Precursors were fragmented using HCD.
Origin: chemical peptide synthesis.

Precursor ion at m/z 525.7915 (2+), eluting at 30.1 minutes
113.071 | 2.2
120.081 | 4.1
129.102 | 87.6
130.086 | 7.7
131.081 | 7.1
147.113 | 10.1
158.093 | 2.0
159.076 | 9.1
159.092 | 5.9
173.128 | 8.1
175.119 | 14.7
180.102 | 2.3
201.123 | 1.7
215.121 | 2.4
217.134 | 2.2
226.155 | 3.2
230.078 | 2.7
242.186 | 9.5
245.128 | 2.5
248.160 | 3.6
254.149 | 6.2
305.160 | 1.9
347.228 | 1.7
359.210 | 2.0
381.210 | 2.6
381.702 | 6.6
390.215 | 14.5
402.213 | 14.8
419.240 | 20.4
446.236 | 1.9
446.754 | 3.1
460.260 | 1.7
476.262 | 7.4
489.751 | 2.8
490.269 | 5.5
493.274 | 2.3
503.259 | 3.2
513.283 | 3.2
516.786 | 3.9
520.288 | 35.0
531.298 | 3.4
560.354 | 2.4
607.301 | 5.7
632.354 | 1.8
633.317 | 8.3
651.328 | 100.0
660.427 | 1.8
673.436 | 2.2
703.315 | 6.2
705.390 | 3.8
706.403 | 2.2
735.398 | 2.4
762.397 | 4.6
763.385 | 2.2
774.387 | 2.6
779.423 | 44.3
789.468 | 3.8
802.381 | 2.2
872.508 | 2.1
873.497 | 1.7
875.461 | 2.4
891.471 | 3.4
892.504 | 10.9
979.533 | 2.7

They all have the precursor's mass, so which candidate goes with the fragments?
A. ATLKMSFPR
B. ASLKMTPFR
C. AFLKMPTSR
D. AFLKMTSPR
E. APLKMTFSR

Answer: B

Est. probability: 99%
Annotated peaks:
* 175.119 = y(1)
* 419.240 = y(3)
* 520.288 = y(4)
* 651.328 = y(5)
* 779.423 = y(6)
* 390.215 = y(6)²⁺
* 892.504 = y(7)
* 446.754 = y(7)²⁺
* 979.533 = y(8)
* 490.269 = y(8)²⁺
* 159.076 = b(2)
* 531.298 = b(5)
* 158.093 = y(1)-NH3
* 305.160 = y(2)-NH3
* 402.213 = y(3)-NH3
* 503.259 = y(4)-NH3
* 633.317 = y(5)-H2O
* 762.397 = y(6)-NH3
* 381.210 = y(6)-H2O²⁺
* 381.702 = y(6)-NH3²⁺
* 254.149 = b(3)-H2O
* 513.283 = b(5)-H2O
* 131.081 = a(2)
* 516.786 = precursor-H2O²⁺
* 173.128 = internal SL-CO
* 201.123 = internal SL
* 217.134 = internal PF-CO
* 242.186 = internal LK
* 245.128 = internal PF
* 460.260 = internal SLKM
* 120.081 = immonium F